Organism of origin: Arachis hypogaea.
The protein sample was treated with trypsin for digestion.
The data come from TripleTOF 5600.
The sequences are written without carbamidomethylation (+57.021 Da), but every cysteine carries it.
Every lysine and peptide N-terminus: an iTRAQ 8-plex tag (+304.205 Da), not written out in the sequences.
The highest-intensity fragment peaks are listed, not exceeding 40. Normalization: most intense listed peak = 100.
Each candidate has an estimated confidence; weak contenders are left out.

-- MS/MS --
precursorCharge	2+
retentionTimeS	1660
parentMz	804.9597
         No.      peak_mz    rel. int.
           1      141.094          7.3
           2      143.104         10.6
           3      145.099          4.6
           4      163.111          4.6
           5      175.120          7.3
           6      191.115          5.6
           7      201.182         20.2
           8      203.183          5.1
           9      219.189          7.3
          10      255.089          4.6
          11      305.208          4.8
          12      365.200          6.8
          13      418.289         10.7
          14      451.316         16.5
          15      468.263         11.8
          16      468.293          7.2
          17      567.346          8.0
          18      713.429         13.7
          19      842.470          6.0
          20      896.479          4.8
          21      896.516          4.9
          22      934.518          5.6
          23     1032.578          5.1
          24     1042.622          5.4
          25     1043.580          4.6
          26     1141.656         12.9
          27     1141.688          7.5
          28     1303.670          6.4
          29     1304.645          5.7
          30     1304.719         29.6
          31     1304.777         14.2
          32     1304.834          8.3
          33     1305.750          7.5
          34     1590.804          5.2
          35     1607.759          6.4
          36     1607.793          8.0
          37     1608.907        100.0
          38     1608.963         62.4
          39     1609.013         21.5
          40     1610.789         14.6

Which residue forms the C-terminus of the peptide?
R = arginine.

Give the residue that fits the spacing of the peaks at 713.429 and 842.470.
gap=129.041; residue=glutamate (E); residue mass=129.043

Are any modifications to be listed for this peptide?
No, none to report.

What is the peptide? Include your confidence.
YVLSEPTNLIR [0.99]

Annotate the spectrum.
y1 at 175.12 | b2 at 567.35 | y6 at 713.43 | y7 at 842.47 | b5 at 896.52 | y10 at 1141.66 | b9-NH3 at 1304.72

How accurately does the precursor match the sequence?
The calculated value is m/z 804.9668, and the resulting error is -8.8 ppm.